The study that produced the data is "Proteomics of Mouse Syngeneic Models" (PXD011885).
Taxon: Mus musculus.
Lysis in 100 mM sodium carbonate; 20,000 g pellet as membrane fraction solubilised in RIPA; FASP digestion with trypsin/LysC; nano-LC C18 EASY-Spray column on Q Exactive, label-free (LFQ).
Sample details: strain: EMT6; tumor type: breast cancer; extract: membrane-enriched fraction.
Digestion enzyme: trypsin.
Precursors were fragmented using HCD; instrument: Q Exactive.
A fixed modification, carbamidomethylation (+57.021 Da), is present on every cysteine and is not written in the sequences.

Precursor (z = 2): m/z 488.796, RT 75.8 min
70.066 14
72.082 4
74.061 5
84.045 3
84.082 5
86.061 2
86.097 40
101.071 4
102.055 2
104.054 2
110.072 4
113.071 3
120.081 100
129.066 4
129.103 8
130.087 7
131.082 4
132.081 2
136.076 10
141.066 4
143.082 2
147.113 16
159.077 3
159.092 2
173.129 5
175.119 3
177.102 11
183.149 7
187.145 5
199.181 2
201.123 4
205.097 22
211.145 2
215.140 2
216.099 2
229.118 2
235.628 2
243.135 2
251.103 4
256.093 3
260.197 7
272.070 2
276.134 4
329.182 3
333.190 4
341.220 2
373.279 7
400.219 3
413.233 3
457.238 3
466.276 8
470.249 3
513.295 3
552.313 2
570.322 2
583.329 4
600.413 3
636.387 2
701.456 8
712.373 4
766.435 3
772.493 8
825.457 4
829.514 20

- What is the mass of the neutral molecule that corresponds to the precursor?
  Mass (neutral) 975.577 Da, computed as (m/z − 1.00728) × 2.

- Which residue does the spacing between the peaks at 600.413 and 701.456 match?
  gap=101.043; residue=threonine (T); residue mass=101.048

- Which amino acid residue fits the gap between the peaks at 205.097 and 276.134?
  The two peaks differ by 71.037; this matches alanine (A), residue mass 71.037.

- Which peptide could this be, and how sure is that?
  1) FGATNIILK (confidence 99%)

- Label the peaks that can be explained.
  147.11 = y1, 260.20 = y2, 373.28 = y3, 600.41 = y5, 701.46 = y6, 772.49 = y7, 829.51 = y8, 205.10 = b2, 276.13 = b3, 129.10 = y1-H2O, 130.09 = y1-NH3, 177.10 = a2, 101.07 = internal GA-CO, 129.07 = internal GA, 216.10 = internal TN, 329.18 = internal TNI, 341.22 = internal NII, 400.22 = internal ATNI, 74.06 = imm. T, 84.08 = imm. K-NH3, 86.10 = imm. L/I, 120.08 = imm. F

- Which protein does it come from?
  Acyl-CoA:lysophosphatidylglycerol acyltransferase 1 (Lpgat1, Q91YX5), residues 215 to 223.

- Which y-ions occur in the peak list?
  y1, y2, y3, y5, y6, y7 and y8.

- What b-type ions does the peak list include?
  b2 and b3.